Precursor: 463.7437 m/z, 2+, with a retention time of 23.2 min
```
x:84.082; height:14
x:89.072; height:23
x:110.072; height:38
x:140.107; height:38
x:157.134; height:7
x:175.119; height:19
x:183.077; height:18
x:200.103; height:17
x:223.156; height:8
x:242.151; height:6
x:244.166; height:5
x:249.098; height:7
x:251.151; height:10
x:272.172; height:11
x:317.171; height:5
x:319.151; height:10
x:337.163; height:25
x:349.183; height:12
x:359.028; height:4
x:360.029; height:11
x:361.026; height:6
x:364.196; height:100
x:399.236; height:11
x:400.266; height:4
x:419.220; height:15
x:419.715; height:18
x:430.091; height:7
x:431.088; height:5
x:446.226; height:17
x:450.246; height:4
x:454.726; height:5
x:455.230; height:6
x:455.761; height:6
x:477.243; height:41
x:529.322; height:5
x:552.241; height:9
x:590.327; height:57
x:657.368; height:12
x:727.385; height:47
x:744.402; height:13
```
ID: AQHLQSSR
Match probability: 0.99
Molecular formula: C37H63N15O13; Calculated mass: 925.4730 Da; Matched intensity: 67%; Backbone bonds with an ion: 5 of 7; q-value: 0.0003; Source protein: Transforming growth factor beta-1 proprotein (TGFB1, P01137); Residues: 268-275; Observed mass: 925.473 Da
Peak assignments:
y6(2+)	364.196
y5	590.327
y6	727.385
y4	477.243
Imm-H	110.072
b3	337.163
y1	175.119
y7-17(2+)	419.715
b2-17	183.077
b2	200.103
y7-18(2+)	419.220
y3	349.183
int(HL)	251.151
b3-18	319.151
int(HL-28)	223.156
int(LQ)	242.151
prec-17(2+)	455.230
b4	450.246

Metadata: Organism of origin: Homo sapiens. Conditions of this sample: strain: U2OS; material: cells (histone gel bands from total extract). The enzyme used for digestion was trypsin. Acquired on Q Exactive HF with HCD.